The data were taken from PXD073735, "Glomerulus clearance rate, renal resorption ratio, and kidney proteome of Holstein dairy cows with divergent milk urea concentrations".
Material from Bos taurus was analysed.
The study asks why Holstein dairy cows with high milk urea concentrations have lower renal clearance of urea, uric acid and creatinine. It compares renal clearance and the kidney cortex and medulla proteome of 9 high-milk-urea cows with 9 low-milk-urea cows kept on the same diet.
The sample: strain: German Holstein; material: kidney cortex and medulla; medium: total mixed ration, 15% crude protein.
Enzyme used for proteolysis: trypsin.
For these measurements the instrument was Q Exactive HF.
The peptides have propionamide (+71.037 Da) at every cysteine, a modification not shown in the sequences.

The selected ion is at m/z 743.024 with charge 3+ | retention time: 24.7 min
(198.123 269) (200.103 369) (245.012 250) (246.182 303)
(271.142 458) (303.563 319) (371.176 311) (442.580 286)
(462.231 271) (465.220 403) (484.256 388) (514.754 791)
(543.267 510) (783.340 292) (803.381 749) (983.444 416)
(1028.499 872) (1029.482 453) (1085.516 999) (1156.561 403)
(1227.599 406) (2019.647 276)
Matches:
  AAQAETAAQSAAAGPQGQEQDVK [90%]
Monoisotopic mass: 2226.0513 Da; Share of listed intensity explained: 64%; Observed mass: 2226.050 Da; Residues the ladder does not order: A1-Q3, A4-A11, P15-Q16, G17-D21, V22-K23
Peak assignments:
ion	m/z
y10	1085.516
y9	1028.499
y9++	514.754
y7	803.381
y10++	543.267
b3	271.142
b11-NH3	983.444
y12	1227.599
y11	1156.561
int. AQ	200.103
y2	246.182